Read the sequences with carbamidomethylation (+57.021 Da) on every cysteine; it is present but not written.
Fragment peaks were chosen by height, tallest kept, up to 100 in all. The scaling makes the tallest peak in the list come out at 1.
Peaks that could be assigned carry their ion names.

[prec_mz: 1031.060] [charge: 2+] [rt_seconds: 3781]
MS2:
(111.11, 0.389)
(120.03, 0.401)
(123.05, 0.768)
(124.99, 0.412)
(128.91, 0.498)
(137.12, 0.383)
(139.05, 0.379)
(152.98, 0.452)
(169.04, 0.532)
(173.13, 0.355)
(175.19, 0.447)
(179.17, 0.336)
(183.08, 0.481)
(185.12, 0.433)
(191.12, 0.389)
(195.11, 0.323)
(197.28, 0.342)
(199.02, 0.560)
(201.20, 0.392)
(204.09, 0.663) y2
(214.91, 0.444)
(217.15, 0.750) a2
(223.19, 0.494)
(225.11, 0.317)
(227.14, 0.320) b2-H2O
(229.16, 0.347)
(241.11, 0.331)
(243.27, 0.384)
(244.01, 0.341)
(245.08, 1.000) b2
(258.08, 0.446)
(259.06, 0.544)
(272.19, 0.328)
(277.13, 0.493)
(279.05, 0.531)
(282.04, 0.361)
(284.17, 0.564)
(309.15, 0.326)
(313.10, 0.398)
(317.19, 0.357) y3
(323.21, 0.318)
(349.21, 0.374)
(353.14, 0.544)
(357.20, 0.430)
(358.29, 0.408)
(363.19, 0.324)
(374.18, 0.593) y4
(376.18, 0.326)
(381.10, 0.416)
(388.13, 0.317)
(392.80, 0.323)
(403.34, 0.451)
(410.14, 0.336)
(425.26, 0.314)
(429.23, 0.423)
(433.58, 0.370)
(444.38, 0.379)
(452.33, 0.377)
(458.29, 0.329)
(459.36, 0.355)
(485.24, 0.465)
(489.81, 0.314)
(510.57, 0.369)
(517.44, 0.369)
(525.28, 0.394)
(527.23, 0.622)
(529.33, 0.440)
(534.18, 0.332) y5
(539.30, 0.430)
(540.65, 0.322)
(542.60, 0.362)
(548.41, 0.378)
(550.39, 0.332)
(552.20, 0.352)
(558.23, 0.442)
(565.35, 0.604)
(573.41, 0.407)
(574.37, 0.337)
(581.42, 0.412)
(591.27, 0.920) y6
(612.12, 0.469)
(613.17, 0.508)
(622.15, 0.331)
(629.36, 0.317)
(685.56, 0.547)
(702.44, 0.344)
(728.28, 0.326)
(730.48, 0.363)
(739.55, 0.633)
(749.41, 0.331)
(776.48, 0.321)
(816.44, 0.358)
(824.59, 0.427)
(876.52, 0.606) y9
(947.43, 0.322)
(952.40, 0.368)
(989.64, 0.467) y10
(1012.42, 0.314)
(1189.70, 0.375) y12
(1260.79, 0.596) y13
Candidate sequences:
1. MILSQEVASLITALGCGIGK, probability 0.99
PTMs: only the fixed ones
Chemical formula: C89H157N23O28S2
Monoisotopic mass: 2060.1010 Da
Intensity explained: 16%
Precursor neutral mass: 2060.105 Da
Residues the ladder does not order: M1-I2, L3-V7, S9-L10, T12-L14, G19-K20

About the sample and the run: Origin (species): Buchnera aphidicola str. APS (Acyrthosiphon pisum). Tests a procedure to isolate flagellum basal body complexes from the membrane of the aphid endosymbiont Buchnera aphidicola. Samples were taken at five successive purification steps (lysate, pH 10, first spin, third spin, final pellet) and analysed by proteomics to follow the enrichment of flagellum-related proteins. Experimental condition: strain: APS (symbiont of Acyrthosiphon pisum); material: Buchnera cells isolated from pea aphids; host: Acyrthosiphon pisum line LSR1, 4th instar. Digestion enzyme: trypsin. Recorded on Orbitrap Fusion. Fragments were measured at unit resolution, so match them within 0.5 m/z.